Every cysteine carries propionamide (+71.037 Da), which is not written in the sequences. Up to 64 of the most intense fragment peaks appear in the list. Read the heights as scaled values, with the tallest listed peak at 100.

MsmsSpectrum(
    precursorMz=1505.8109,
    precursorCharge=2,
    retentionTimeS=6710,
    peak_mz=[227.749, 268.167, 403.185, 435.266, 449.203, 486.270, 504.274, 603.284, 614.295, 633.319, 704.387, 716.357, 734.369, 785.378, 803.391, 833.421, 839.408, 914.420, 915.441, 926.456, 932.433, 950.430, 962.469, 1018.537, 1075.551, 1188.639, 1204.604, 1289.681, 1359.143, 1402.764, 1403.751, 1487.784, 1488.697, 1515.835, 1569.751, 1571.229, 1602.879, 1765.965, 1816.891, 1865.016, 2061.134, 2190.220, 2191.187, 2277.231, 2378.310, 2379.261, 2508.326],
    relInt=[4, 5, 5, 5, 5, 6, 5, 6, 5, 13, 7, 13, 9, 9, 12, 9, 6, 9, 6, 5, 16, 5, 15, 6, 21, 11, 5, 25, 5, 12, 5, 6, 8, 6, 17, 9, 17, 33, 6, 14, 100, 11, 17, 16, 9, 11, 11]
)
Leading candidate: ALTFAETSEPVVYSLITLLEEESEIVK
Match confidence: 90%
Could also be: none in contention
PTMs: none
Molecular formula: C137H220N28O47
Theoretical neutral mass: 3009.5686 Da
Error: +12.8 ppm
Explained intensity: 69%
Cleavages seen: 16 of 26
Measured neutral mass: 3009.607 Da
Peak labels: b3-18 = 268.167, int. TFAE = 449.203, b5-18 = 486.270, b5 = 504.274, b6 = 633.319, y6 = 704.387, b7-18 = 716.357, b7 = 734.369, b8-18 = 803.391, y7 = 833.421, b9-18 = 932.433, b9 = 950.430, y8 = 962.469, y9 = 1075.551, y10 = 1188.639, y11 = 1289.681, y12 = 1402.764, y13 = 1515.835, y14 = 1602.879, y15 = 1765.965, y16 = 1865.016, y18 = 2061.134, y19 = 2190.220, y20 = 2277.231

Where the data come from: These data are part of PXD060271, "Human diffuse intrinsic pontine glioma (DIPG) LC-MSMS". Organism: Homo sapiens. Proteolysis was carried out with trypsin. MS instrument: Q Exactive HF | fragmentation: HCD.